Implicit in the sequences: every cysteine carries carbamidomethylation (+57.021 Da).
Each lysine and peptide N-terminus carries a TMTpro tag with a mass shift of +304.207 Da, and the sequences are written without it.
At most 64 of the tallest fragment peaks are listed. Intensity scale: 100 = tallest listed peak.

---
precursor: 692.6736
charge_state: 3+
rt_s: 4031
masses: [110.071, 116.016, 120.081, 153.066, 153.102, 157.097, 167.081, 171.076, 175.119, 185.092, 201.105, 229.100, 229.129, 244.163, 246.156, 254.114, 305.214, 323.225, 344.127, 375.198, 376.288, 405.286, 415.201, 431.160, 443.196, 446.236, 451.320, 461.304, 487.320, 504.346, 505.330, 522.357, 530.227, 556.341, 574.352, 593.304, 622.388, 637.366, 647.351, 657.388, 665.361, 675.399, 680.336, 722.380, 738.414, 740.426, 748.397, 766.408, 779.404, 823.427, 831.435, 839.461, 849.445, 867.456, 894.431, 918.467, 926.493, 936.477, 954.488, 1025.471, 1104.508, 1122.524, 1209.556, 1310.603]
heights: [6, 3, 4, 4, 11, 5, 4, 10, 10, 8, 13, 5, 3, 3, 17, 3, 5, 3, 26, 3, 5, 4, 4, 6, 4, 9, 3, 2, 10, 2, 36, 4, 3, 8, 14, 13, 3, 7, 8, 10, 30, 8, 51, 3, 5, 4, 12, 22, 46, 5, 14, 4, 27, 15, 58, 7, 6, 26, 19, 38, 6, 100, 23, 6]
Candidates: {"VTCTTSPMDVSFAEAR": "almost certain"}
Monoisotopic mass: 2074.9988 Da | Precursor error: +0.1 ppm | Explained intensity: 83% | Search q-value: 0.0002 | Measured neutral mass: 2074.999 Da | Stretches of unproven order: V1-T2
Ions assigned:
* 120.081 = imm F
* 157.097 = internal SP-CO
* 167.081 = internal SP-H2O
* 175.119 = y(1)+
* 185.092 = internal SP
* 201.105 = internal PM-CO
* 229.100 = internal PM
* 229.129 = y(2)-NH3+
* 246.156 = y(2)+
* 305.214 = tag ion
* 344.127 = internal PMD
* 375.198 = y(3)+
* 376.288 = a(1)+
* 431.160 = internal SPMD
* 443.196 = internal PMDV
* 446.236 = y(4)+
* 487.320 = b(2)-H2O+
* 505.330 = b(2)+
* 530.227 = internal PMDVS
* 593.304 = y(5)+
* 637.366 = a(3)+
* 647.351 = b(3)-H2O+
* 665.361 = b(3)+
* 680.336 = y(6)+
* 738.414 = a(4)+
* 748.397 = b(4)-H2O+
* 766.408 = b(4)+
* 779.404 = y(7)+
* 839.461 = a(5)+
* 849.445 = b(5)-H2O+
* 867.456 = b(5)+
* 894.431 = y(8)+
* 926.493 = a(6)+
* 936.477 = b(6)-H2O+
* 954.488 = b(6)+
* 1025.471 = y(9)+
* 1104.508 = y(10)-H2O+
* 1122.524 = y(10)+
* 1209.556 = y(11)+
* 1310.603 = y(12)+

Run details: The sample material stems from Rattus norvegicus. The sample: material: hippocampus; time: young adult (8 weeks old at start); tmt mix: ethanol gavage and water gavage rats; fraction: 22. The protease used was trypsin. The peptides were measured on Q Exactive HF.